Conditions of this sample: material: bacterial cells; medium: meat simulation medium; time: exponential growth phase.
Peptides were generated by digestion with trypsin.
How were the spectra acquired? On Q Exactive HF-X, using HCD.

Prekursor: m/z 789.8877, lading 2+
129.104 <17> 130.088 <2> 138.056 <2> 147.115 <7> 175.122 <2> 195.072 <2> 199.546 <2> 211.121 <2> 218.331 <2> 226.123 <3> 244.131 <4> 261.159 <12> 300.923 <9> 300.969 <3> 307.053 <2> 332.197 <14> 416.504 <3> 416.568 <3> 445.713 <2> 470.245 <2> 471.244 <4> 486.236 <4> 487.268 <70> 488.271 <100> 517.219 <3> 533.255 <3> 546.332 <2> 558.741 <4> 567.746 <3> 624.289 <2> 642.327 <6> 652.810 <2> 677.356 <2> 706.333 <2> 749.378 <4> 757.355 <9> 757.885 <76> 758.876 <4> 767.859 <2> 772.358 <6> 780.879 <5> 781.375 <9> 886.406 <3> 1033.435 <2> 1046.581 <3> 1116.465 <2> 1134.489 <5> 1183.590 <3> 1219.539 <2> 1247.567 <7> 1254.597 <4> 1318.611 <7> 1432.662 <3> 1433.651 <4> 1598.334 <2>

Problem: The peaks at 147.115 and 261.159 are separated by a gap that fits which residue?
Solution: With a residue mass of 114.043, asparagine (N) matches the gap of 114.044.

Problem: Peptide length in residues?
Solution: 14 residues long.

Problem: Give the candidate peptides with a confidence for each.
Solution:
  AREEGVDEM[Oxidation]TIANK (prob. 99%)

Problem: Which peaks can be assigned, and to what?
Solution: 757.885 -> precursor-CH4SO 2+, 129.104 -> y1-H2O, 332.197 -> y3, 261.159 -> y2, 757.355 -> b7, 781.375 -> precursor-NH3 2+, 147.115 -> y1, 1247.567 -> b11, 1318.611 -> b12, 642.327 -> b6, 780.879 -> precursor-H2O 2+, 1134.489 -> b10, 558.741 -> b10-H2O 2+, 486.236 -> b4, 244.131 -> y2-NH3, 1432.662 -> b13, 886.406 -> b8, 567.746 -> b10 2+, 517.219 -> b9 2+, 546.332 -> y5, 1116.465 -> b10-H2O, 1033.435 -> b9, 624.289 -> b11 2+, 211.121 -> b2-NH3, 130.088 -> y1-NH3

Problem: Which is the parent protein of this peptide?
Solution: Cysteine--tRNA ligase (cysS, A0AB35FZW8, Leuconostoc gelidum), residues 78 to 91 (not unique: other genes encoding it, 1).

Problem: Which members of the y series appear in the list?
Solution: y1, y2, y3 and y5.

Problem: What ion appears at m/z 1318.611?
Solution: Ion b12 is the peak at m/z 1318.611: the first 12 residues (AREEGVDEMTIA), charge 1+.

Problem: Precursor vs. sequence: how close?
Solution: Taking 789.8750 as the calculated m/z, the error equals +16.0 ppm.